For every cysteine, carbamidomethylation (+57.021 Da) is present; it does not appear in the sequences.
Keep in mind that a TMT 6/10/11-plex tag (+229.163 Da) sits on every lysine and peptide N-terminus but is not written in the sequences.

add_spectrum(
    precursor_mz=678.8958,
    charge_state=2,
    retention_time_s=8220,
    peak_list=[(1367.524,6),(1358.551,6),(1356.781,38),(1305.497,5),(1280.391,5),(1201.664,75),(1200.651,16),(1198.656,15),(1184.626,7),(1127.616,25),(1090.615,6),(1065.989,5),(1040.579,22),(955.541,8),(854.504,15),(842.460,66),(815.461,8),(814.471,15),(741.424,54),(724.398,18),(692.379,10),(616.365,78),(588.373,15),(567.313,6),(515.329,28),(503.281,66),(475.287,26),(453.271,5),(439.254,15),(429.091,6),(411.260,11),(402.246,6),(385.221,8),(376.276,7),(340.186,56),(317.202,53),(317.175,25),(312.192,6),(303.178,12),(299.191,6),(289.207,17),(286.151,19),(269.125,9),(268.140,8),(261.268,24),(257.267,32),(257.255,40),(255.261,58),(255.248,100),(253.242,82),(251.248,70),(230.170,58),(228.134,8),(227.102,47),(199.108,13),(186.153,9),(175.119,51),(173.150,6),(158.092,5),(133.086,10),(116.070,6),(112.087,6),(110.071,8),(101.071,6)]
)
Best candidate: SWLPELVQR, 99%
Molecular formula: C60[13C]4H102N15[15N]O16; Calculated mass: 1355.7764 Da; Cleavages seen: 7 of 8; From protein: Methylmalonate-semialdehyde/malonate-semialdehyde dehydrogenase [acylating], mitochondrial (A0A3Q2EJU0); Organism: Cyprinodon variegatus; Neutral mass: 1355.777 Da; Residues whose order the peaks leave open: P4-E5
Fragment matches: 616.365 is b(3); 503.281 is b(2); 842.460 is b(5); 230.170 is whole tag; 340.186 is int LPE; 741.424 is y(6); 317.202 is b(1); 175.119 is y(1); 1356.781 is p; 515.329 is y(4); 475.287 is a(2); 1040.579 is y(8); 286.151 is y(2)-NH3; 724.398 is y(6)-NH3; 289.207 is a(1); 814.471 is a(5); 588.373 is a(3); 439.254 is int PELV; 854.504 is y(7); 303.178 is y(2); 385.221 is y(3)-NH3; 955.541 is b(6); 567.313 is int PELVQ; 101.071 is Imm-Q; 402.246 is y(3); 112.087 is Imm-R-NH3; 158.092 is y(1)-NH3; 453.271 is int LPEL

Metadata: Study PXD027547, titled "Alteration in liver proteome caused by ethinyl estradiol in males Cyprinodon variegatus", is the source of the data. Derived from Cyprinodon variegatus. Sample details: run type: fraction series; material: liver; sex: male; TMT mix: 5 ethinyl estradiol 100 ng/L pools and 5 solvent control (DMSO) pools; time: 7 days exposure. enzyme=trypsin. Instrument for these spectra: LTQ Orbitrap Elite.